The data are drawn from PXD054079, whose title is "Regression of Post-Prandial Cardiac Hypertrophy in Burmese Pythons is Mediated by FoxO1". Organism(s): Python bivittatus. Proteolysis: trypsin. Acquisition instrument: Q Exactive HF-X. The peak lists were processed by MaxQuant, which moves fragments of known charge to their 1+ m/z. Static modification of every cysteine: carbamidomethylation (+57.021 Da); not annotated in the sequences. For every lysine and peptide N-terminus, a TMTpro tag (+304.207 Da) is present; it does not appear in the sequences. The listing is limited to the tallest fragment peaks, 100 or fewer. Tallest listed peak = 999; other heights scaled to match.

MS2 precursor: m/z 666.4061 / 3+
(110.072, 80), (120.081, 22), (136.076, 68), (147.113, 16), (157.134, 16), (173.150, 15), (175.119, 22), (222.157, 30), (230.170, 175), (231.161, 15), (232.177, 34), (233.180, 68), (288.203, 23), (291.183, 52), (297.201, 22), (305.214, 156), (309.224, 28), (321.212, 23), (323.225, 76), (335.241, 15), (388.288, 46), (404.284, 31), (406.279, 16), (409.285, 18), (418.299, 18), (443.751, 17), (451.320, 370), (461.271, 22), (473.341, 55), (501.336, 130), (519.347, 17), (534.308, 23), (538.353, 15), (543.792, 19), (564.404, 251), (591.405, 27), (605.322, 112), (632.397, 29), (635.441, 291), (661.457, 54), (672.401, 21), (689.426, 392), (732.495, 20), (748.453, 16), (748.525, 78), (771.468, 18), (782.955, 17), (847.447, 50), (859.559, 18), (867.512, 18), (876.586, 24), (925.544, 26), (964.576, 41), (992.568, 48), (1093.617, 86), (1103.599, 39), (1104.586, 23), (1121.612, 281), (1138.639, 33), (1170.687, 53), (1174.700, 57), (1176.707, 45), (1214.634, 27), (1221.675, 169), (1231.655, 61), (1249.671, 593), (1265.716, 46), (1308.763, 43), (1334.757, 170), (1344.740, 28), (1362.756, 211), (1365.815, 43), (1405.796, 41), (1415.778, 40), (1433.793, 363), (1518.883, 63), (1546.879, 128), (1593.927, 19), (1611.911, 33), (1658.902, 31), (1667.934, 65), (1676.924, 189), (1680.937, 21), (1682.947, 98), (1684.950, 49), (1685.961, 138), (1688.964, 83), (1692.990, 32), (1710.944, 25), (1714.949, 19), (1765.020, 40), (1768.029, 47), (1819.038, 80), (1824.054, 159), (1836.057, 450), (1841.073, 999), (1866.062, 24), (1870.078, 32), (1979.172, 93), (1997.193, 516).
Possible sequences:
- VLDRPGPPEAPLK, high
PTMs: only the fixed ones | Elemental formula: C79[13C]14H155N19[15N]4O24 | Theoretical neutral mass: 1996.1966 Da | Mass error: -0.1 ppm | Intensity explained: 19% | Bonds covered: 6 of 12 | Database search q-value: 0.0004 | From protein: Titin (TTN, A0A9F5I8Y1) | Position in protein: 24091-24103 | Species: Python bivittatus | Precursor neutral mass: 1996.196 Da
Assignments: whole tag at 305.214; b1 at 404.284; y1 at 451.320; y2 at 564.404; b3 at 632.397; y3 at 661.457; y4 at 732.495; b4-NH3 at 771.468; b6-NH3 at 925.544; b9 at 1265.716; y10 at 1365.815; b12 at 1546.879; y12 at 1593.927; p at 1997.193